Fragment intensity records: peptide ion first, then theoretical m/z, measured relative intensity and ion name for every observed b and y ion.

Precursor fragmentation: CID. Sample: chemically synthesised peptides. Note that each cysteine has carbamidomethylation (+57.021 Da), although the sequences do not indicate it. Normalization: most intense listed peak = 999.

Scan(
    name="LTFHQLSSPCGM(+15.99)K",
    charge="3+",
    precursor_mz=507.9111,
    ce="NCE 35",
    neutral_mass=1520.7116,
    peaks={147.113: (31, "y1"), 176.088: (9, "y3++"), 215.139: (118, "b2"), 250.137: (9, "b4++"), 256.104: (5, "y4++"), 294.148: (476, "y2"), 304.630: (438, "y5++"), 314.166: (20, "b5++"), 348.146: (271, "y6++"), 351.170: (77, "y3"), 362.207: (172, "b3"), 370.708: (229, "b6++"), 391.662: (170, "y7++"), 414.224: (320, "b7++"), 457.740: (313, "b8++"), 499.266: (501, "b4"), 511.200: (5, "y4"), 512.234: (8, "y9++"), 580.763: (39, "y10++"), 586.282: (26, "b10++"), 608.253: (624, "y5"), 614.793: (22, "b11++"), 627.325: (69, "b5"), 654.297: (999, "y11++"), 688.310: (27, "b12++"), 695.285: (349, "y6"), 704.821: (252, "y12++"), 740.409: (82, "b6"), 782.317: (174, "y7"), 827.441: (94, "b7"), 895.401: (8, "y8"), 914.473: (154, "b8"), 1023.460: (12, "y9")}
)

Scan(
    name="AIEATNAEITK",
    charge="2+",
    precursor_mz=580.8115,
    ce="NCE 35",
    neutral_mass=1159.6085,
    peaks={185.128: (185, "b2"), 248.160: (126, "y2"), 281.166: (1, "y5++"), 314.171: (145, "b3"), 338.187: (1, "y6++"), 361.245: (115, "y3"), 385.208: (133, "b4"), 388.711: (17, "y7++"), 424.230: (2, "y8++"), 486.256: (123, "b5"), 488.751: (359, "y9++"), 490.287: (221, "y4"), 545.293: (52, "y10++"), 561.324: (149, "y5"), 600.299: (34, "b6"), 671.336: (91, "b7"), 675.367: (291, "y6"), 776.415: (465, "y7"), 800.378: (75, "b8"), 847.452: (597, "y8"), 913.463: (165, "b9"), 976.495: (999, "y9"), 1014.510: (81, "b10"), 1089.579: (1, "y10")}
)

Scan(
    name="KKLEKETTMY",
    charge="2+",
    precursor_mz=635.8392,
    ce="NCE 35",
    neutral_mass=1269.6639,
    peaks={182.081: (13, "y1"), 257.197: (30, "b2"), 313.122: (65, "y2"), 314.213: (14, "b5++"), 370.281: (30, "b3"), 414.169: (11, "y3"), 429.258: (11, "b7++"), 451.202: (5, "y7++"), 479.782: (27, "b8++"), 499.324: (78, "b4"), 507.744: (116, "y8++"), 515.217: (20, "y4"), 545.302: (999, "b9++"), 571.792: (338, "y9++"), 627.419: (429, "b5"), 644.260: (2, "y5"), 756.461: (37, "b6"), 772.355: (66, "y6"), 857.509: (66, "b7"), 901.397: (77, "y7"), 958.557: (87, "b8"), 1014.481: (237, "y8"), 1089.597: (26, "b9"), 1142.576: (117, "y9")}
)

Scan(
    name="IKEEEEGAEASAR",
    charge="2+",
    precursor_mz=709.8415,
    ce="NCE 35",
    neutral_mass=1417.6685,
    peaks={242.186: (105, "b2"), 246.156: (17, "y2"), 302.656: (1, "y6++"), 331.167: (1, "y7++"), 333.188: (62, "y3"), 371.229: (133, "b3"), 404.225: (215, "y4"), 408.193: (1, "b7++"), 460.209: (1, "y9++"), 500.271: (56, "b4"), 508.233: (9, "b9++"), 524.731: (1, "y10++"), 533.268: (176, "y5"), 587.267: (2, "b11++"), 589.252: (4, "y11++"), 604.305: (114, "y6"), 629.314: (119, "b5"), 653.299: (800, "y12++"), 661.326: (631, "y7"), 758.357: (157, "b6"), 790.369: (486, "y8"), 815.378: (39, "b7"), 886.415: (82, "b8"), 919.412: (415, "y9"), 1015.458: (118, "b9"), 1048.454: (440, "y10"), 1086.495: (58, "b10"), 1173.527: (23, "b11"), 1177.497: (999, "y11"), 1244.564: (31, "b12"), 1305.592: (8, "y12")}
)

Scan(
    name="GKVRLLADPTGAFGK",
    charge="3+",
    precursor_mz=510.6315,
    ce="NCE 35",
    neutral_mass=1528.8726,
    peaks={147.113: (2, "y1"), 186.124: (48, "b2"), 204.134: (14, "y2"), 221.150: (3, "b4++"), 240.134: (5, "y5++"), 277.692: (16, "b5++"), 285.192: (9, "b3"), 290.658: (7, "y6++"), 334.234: (132, "b6++"), 339.184: (505, "y7++"), 351.203: (31, "y3"), 369.753: (83, "b7++"), 396.698: (72, "y8++"), 422.240: (18, "y4"), 427.266: (999, "b8++"), 432.217: (3, "y9++"), 441.293: (17, "b4"), 475.793: (70, "b9++"), 479.261: (171, "y5"), 526.317: (37, "b10++"), 545.301: (7, "y11++"), 554.377: (32, "b5"), 580.309: (153, "y6"), 590.346: (79, "b12++"), 623.351: (78, "y12++"), 663.880: (137, "b13++"), 667.461: (49, "b6"), 672.885: (594, "y13++"), 677.362: (717, "y7"), 692.391: (52, "b14++"), 736.933: (11, "y14++"), 738.498: (127, "b7"), 792.389: (95, "y8"), 853.525: (288, "b8"), 863.426: (61, "y9"), 950.578: (1, "b9"), 976.510: (2, "y10"), 1089.594: (1, "y11")}
)

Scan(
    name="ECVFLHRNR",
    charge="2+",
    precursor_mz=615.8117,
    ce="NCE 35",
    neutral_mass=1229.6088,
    peaks={175.119: (56, "y1"), 289.162: (141, "y2"), 290.081: (142, "b2"), 291.665: (26, "y4++"), 348.207: (42, "y5++"), 389.149: (118, "b3"), 445.263: (54, "y3"), 471.275: (140, "y7++"), 471.734: (140, "b7++"), 536.217: (31, "b4"), 551.290: (999, "y8++"), 582.322: (188, "y4"), 649.301: (21, "b5"), 695.406: (119, "y5"), 786.360: (115, "b6"), 842.474: (90, "y6"), 941.543: (23, "y7"), 942.461: (169, "b7"), 1056.504: (227, "b8"), 1101.573: (25, "y8")}
)

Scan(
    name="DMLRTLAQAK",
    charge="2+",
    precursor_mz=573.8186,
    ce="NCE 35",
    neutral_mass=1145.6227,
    peaks={218.150: (115, "y2"), 247.075: (39, "b2"), 265.668: (1, "y5++"), 309.157: (2, "b5++"), 316.192: (2, "y6++"), 346.208: (31, "y3"), 360.159: (3, "b3"), 365.699: (9, "b6++"), 394.243: (7, "y7++"), 401.218: (74, "b7++"), 417.246: (88, "y4"), 465.247: (51, "b8++"), 500.766: (48, "b9++"), 516.260: (999, "b4"), 516.305: (999, "y9++"), 530.330: (25, "y5"), 617.308: (27, "b5"), 631.377: (54, "y6"), 730.392: (147, "b6"), 787.478: (45, "y7"), 801.429: (224, "b7"), 900.562: (27, "y8"), 929.487: (367, "b8"), 1000.524: (377, "b9")}
)

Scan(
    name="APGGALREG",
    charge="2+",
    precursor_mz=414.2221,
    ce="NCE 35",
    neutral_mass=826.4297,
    peaks={169.097: (52, "b2"), 205.082: (3, "y2"), 226.119: (12, "b3"), 273.156: (8, "y5++"), 283.140: (22, "b4"), 301.666: (3, "y6++"), 312.185: (4, "b7++"), 330.177: (16, "y7++"), 354.177: (29, "b5"), 361.183: (34, "y3"), 376.706: (29, "b8++"), 378.704: (999, "y8++"), 467.261: (12, "b6"), 474.267: (70, "y4"), 545.304: (32, "y5"), 602.326: (46, "y6"), 623.362: (9, "b7"), 659.347: (280, "y7"), 752.405: (1, "b8"), 756.400: (12, "y8")}
)

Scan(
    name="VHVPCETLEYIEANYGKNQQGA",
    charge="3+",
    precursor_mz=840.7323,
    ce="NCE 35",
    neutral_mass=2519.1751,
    peaks={237.135: (6, "b2"), 275.135: (21, "y3"), 297.147: (8, "b5++"), 323.169: (3, "y6++"), 336.203: (68, "b3"), 361.668: (3, "b6++"), 403.194: (26, "y4"), 412.192: (4, "b7++"), 468.734: (9, "b8++"), 490.233: (6, "y9++"), 517.237: (55, "y5"), 525.752: (8, "y10++"), 533.255: (19, "b9++"), 590.273: (19, "y11++"), 593.286: (6, "b5"), 614.787: (105, "b10++"), 645.331: (63, "y6"), 646.815: (27, "y12++"), 671.329: (121, "b11++"), 702.353: (275, "y7"), 722.329: (32, "b6"), 728.347: (29, "y13++"), 735.850: (92, "b12++"), 771.369: (182, "b13++"), 792.868: (999, "y14++"), 823.377: (128, "b7"), 849.410: (7, "y15++"), 865.416: (89, "y8"), 936.461: (14, "b8"), 979.459: (74, "y9"), 1050.496: (77, "y10"), 1065.503: (34, "b9"), 1179.539: (60, "y11"), 1211.061: (4, "y21++"), 1216.071: (5, "b21++"), 1228.567: (36, "b10"), 1292.623: (4, "y12"), 1341.651: (18, "b11"), 1455.686: (2, "y13"), 1470.693: (14, "b12"), 1541.730: (10, "b13"), 1584.729: (2, "y14"), 1818.837: (2, "b15")}
)

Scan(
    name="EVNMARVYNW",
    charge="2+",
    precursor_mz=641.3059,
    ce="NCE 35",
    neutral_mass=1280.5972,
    peaks={205.097: (304, "y1"), 229.118: (76, "b2"), 319.140: (831, "y2"), 343.161: (91, "b3"), 351.174: (2, "b6++"), 369.190: (2, "y5++"), 400.708: (3, "b7++"), 404.709: (2, "y6++"), 470.229: (7, "y7++"), 474.202: (67, "b4"), 482.203: (490, "y3"), 482.239: (490, "b8++"), 527.250: (303, "y8++"), 539.261: (268, "b9++"), 545.239: (138, "b5"), 576.785: (57, "y9++"), 581.272: (246, "y4"), 701.340: (228, "b6"), 737.373: (343, "y5"), 800.408: (514, "b7"), 808.410: (558, "y6"), 939.451: (116, "y7"), 963.472: (999, "b8"), 1053.493: (409, "y8"), 1077.515: (743, "b9"), 1152.562: (6, "y9")}
)